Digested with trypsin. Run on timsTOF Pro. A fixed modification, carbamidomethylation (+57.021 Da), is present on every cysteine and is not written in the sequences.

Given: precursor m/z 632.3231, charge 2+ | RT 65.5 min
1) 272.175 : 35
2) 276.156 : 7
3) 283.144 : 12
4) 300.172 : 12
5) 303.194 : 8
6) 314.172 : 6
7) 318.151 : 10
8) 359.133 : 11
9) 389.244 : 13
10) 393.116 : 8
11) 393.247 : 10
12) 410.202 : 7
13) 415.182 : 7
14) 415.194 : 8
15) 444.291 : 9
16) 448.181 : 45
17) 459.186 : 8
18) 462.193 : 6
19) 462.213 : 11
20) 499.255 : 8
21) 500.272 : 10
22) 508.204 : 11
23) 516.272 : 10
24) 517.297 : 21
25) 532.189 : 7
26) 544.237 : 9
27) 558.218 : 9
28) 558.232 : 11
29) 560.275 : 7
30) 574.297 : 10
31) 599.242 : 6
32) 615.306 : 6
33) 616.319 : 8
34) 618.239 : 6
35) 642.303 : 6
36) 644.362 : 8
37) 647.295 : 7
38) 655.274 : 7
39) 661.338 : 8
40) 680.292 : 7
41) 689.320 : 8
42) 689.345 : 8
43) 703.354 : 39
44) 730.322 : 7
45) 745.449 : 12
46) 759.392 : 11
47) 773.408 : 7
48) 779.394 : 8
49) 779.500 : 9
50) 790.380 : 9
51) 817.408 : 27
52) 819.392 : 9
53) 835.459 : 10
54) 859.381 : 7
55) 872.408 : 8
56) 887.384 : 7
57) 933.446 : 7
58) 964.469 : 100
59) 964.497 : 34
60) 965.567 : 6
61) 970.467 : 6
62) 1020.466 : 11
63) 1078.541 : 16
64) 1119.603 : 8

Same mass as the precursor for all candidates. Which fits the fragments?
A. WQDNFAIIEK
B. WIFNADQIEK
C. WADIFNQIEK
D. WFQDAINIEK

B. Match counts for b and y ions: 2 for A, 7 for B, 3 for C and 3 for D.

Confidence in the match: 99%
Peak assignments:
272.175: a2
276.156: y2
300.172: b2
389.244: y3
448.181: int. FNAD
500.272: y4-NH3
517.297: y4
615.306: y5-NH3
703.354: y6
730.322: b6-NH3
817.408: y7
964.469: y8
970.467: b8-H2O